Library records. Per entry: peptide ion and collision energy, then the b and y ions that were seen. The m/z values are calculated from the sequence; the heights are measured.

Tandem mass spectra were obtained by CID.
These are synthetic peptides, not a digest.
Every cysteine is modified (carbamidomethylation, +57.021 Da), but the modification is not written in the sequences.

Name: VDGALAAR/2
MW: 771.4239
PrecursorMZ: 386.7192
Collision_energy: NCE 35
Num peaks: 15
175.119 8 y(1)
215.103 14 b(2)
246.156 15 y(2)
251.161 1 y(5)^2+
272.124 11 b(3)
317.193 73 y(3)
337.185 9 y(7)^2+
343.161 11 b(4)
430.277 100 y(4)
456.245 11 b(5)
501.314 18 y(5)
527.282 3 b(6)
558.336 29 y(6)
598.320 2 b(7)
673.363 81 y(7)

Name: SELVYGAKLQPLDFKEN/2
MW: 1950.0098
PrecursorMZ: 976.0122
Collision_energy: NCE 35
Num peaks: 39
330.166 10 b(3)
390.198 9 y(3)
429.234 8 b(4)
481.271 1 b(9)^2+
537.267 37 y(4)
545.301 5 b(10)^2+
552.290 1 y(9)^2+
592.298 5 b(5)
616.338 2 y(10)^2+
649.319 3 b(6)
650.369 2 b(12)^2+
652.294 14 y(5)
680.367 3 y(12)^2+
707.882 1 b(13)^2+
720.356 12 b(7)
761.899 22 y(13)^2+
765.378 3 y(6)
781.417 3 b(14)^2+
811.433 11 y(14)^2+
845.464 29 b(15)^2+
848.451 5 b(8)
862.430 98 y(7)
867.975 25 y(15)^2+
909.985 92 b(16)^2+
932.496 4 y(16)^2+
961.535 19 b(9)
990.489 1 y(8)
1089.594 100 b(10)
1103.573 16 y(9)
1186.647 2 b(11)
1231.668 14 y(10)
1299.731 19 b(12)
1302.705 7 y(11)
1359.727 23 y(12)
1414.758 67 b(13)
1522.790 15 y(13)
1561.826 12 b(14)
1621.858 2 y(14)
1689.921 3 b(15)

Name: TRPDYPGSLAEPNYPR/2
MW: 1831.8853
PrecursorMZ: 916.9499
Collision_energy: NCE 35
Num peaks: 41
258.156 1 b(2)
272.172 1 y(2)
355.209 1 b(3)
435.235 1 y(3)
437.706 1 b(8)^2+
470.236 59 b(4)
494.248 1 b(9)^2+
529.767 1 b(10)^2+
549.278 1 y(4)
552.278 1 y(10)^2+
594.288 1 b(11)^2+
600.804 1 y(11)^2+
633.299 13 b(5)
642.815 1 b(12)^2+
646.331 51 y(5)
682.336 1 y(12)^2+
699.836 1 b(13)^2+
730.352 1 b(6)
775.373 3 y(6)
781.368 1 b(14)^2+
787.373 1 b(7)
788.376 2 y(14)^2+
829.894 1 b(15)^2+
846.410 6 y(7)
866.426 2 y(15)^2+
874.405 2 b(8)
959.495 3 y(8)
987.489 2 b(9)
1046.526 3 y(9)
1058.526 4 b(10)
1103.548 7 y(10)
1187.569 53 b(11)
1200.601 42 y(11)
1284.622 1 b(12)
1363.664 100 y(12)
1398.665 4 b(13)
1478.691 1 y(13)
1561.728 6 b(14)
1575.744 26 y(14)
1658.781 1 b(15)
1731.845 1 y(15)

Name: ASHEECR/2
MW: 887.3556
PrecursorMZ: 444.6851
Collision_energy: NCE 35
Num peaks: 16
159.076 1 b(2)
175.119 5 y(1)
213.093 1 b(4)^2+
296.135 8 b(3)
297.121 1 y(4)^2+
335.150 19 y(2)
357.629 1 b(6)^2+
365.650 100 y(5)^2+
409.167 24 y(6)^2+
425.178 27 b(4)
464.192 11 y(3)
554.221 11 b(5)
593.235 27 y(4)
714.251 5 b(6)
730.294 4 y(5)
817.326 2 y(6)

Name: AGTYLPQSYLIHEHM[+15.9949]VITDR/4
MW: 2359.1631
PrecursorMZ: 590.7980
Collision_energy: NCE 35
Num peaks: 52
175.119 1 y(1)
196.100 1 y(3)^2+
230.114 1 b(3)
252.642 1 y(4)^2+
290.146 1 y(2)
296.485 1 y(7)^3+
302.177 1 y(5)^2+
339.499 1 y(8)^3+
375.694 4 y(6)^2+
385.185 1 y(9)^3+
391.194 2 y(3)
393.177 1 b(4)
422.880 1 y(10)^3+
444.224 1 y(7)^2+
460.575 3 y(11)^3+
504.278 4 y(4)
506.261 3 b(5)
508.745 2 y(8)^2+
514.929 3 y(12)^3+
537.604 13 b(14)^3+
543.940 3 y(13)^3+
577.275 6 y(9)^2+
603.314 3 b(6)
603.346 3 y(5)
618.977 100 y(15)^3+
619.638 100 b(16)^3+
633.817 8 y(10)^2+
656.672 36 y(16)^3+
657.333 8 b(17)^3+
672.851 1 b(12)^2+
690.359 10 y(11)^2+
731.372 1 b(7)
737.372 1 b(13)^2+
744.709 8 y(18)^3+
750.381 1 y(6)
771.890 5 y(12)^2+
805.902 1 b(14)^2+
815.406 8 y(13)^2+
818.404 1 b(8)
879.419 1 b(15)^2+
879.436 1 y(14)^2+
887.440 1 y(7)
927.962 2 y(15)^2+
928.954 2 b(16)^2+
981.468 2 b(9)
984.504 1 y(16)^2+
985.496 1 b(17)^2+
1016.483 1 y(8)
1036.020 1 b(18)^2+
1093.533 1 b(19)^2+
1094.552 1 b(10)
1207.636 1 b(11)

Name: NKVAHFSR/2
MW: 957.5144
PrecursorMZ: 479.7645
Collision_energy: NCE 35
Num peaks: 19
175.119 3 y(1)
207.129 1 b(4)^2+
243.145 27 b(2)
262.151 7 y(2)
273.643 1 y(4)^2+
309.161 2 y(5)^2+
342.214 47 b(3)
349.193 1 b(6)^2+
358.696 5 y(6)^2+
409.219 22 y(3)
413.251 11 b(4)
422.743 19 y(7)^2+
546.278 25 y(4)
550.310 9 b(5)
617.315 100 y(5)
697.378 4 b(6)
716.384 90 y(6)
784.410 4 b(7)
844.479 1 y(7)

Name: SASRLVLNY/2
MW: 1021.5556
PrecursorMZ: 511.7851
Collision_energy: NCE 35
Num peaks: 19
159.076 2 b(2)
182.081 20 y(1)
246.108 1 b(3)
258.150 1 b(5)^2+
296.124 56 y(2)
364.227 4 b(7)^2+
389.235 1 y(6)^2+
402.210 11 b(4)
409.208 68 y(3)
421.248 48 b(8)^2+
432.751 3 y(7)^2+
468.269 1 y(8)^2+
515.294 1 b(5)
614.362 100 b(6)
621.361 3 y(5)
727.446 97 b(7)
777.462 2 y(6)
841.489 61 b(8)
864.494 13 y(7)